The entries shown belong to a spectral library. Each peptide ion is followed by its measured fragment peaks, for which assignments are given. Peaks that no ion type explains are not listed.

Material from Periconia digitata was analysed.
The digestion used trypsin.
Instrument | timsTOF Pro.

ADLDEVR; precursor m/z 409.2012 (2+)
m/z 257.158 (I=2.7) y2-NH3
m/z 274.184 (I=5.3) y2
m/z 316.172 (I=3.8) y5^2
m/z 397.162 (I=2.3) b4-H2O
m/z 403.228 (I=12.2) y3
m/z 501.217 (I=3.5) y4-NH3
m/z 518.252 (I=60.2) y4
m/z 613.327 (I=1.8) y5-H2O
m/z 631.333 (I=100.0) y5
m/z 746.362 (I=71.4) y6
How sure: near certain, 99%

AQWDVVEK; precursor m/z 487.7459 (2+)
m/z 276.150 (I=2.9) y2
m/z 375.220 (I=8.9) y3
m/z 401.180 (I=2.3) int. WDV
m/z 474.290 (I=3.9) y4
m/z 479.236 (I=3.4) p-NH3^2
m/z 500.244 (I=2.0) int. WDVV
m/z 589.313 (I=19.6) y5
m/z 775.393 (I=100.0) y6
m/z 885.432 (I=4.0) y7-H2O
m/z 886.421 (I=14.0) y7-NH3
m/z 903.451 (I=2.1) y7
How sure: near certain, 99%

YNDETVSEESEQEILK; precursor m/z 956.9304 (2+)
m/z 393.138 (I=2.4) b3
m/z 494.186 (I=1.2) a4
m/z 522.182 (I=2.7) b4
m/z 605.215 (I=3.3) b5-H2O
m/z 606.204 (I=1.2) b5-NH3
m/z 623.225 (I=3.9) b5
m/z 704.282 (I=1.0) b6-H2O
m/z 705.283 (I=3.5) b6-NH3
m/z 722.302 (I=5.2) b6
m/z 759.425 (I=2.4) y6
m/z 791.314 (I=1.2) b7-H2O
m/z 809.334 (I=4.1) b7
m/z 846.442 (I=2.7) y7
m/z 975.490 (I=3.7) y8
m/z 1050.404 (I=1.0) b9-NH3
m/z 1067.418 (I=1.7) b9
m/z 1104.530 (I=4.1) y9
m/z 1191.568 (I=14.2) y10
m/z 1290.640 (I=2.0) y11
m/z 1391.686 (I=1.4) y12
m/z 1912.855 (I=100.0) p
How sure: near certain, 99%

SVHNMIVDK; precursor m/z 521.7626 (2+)
m/z 361.200 (I=6.4) y3
m/z 438.205 (I=8.5) b4
m/z 474.292 (I=3.8) y4
m/z 478.248 (I=6.8) y8^2
m/z 512.766 (I=4.1) p-H2O^2
m/z 569.242 (I=14.6) b5
m/z 605.320 (I=6.4) y5
m/z 654.332 (I=3.7) a6
m/z 665.317 (I=3.7) b6-NH3
m/z 682.332 (I=10.9) b6
m/z 719.369 (I=27.7) y6
m/z 763.400 (I=5.5) b7-H2O
m/z 781.415 (I=65.0) b7
m/z 839.387 (I=4.0) y7-NH3
m/z 856.429 (I=75.3) y7
m/z 878.427 (I=8.3) b8-H2O
m/z 896.422 (I=9.9) b8
m/z 1042.522 (I=100.0) p
How sure: near certain, 99%